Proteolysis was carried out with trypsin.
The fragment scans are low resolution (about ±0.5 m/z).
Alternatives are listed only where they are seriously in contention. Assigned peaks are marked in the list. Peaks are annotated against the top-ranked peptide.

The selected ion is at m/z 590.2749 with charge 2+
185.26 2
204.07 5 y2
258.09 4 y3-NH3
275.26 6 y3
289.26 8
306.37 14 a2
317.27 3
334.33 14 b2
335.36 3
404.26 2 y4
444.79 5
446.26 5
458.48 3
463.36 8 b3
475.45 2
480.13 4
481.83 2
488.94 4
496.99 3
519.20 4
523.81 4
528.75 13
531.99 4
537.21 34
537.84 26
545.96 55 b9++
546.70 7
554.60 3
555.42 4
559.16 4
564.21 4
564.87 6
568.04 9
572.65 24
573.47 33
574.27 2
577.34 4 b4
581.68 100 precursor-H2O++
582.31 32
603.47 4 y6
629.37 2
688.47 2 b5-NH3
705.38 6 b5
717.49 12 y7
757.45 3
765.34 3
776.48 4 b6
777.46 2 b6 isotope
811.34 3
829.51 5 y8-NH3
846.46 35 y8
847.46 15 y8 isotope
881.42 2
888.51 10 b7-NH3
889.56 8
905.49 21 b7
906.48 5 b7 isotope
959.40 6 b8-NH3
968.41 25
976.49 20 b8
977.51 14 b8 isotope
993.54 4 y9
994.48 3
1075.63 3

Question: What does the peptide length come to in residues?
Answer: Number of residues: 10.

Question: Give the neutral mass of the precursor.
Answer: The expression (m/z − 1.00728) × 2 evaluates to 1178.535 Da.

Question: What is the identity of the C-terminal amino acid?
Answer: A = alanine.

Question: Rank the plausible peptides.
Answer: WFENKAEANA - 99%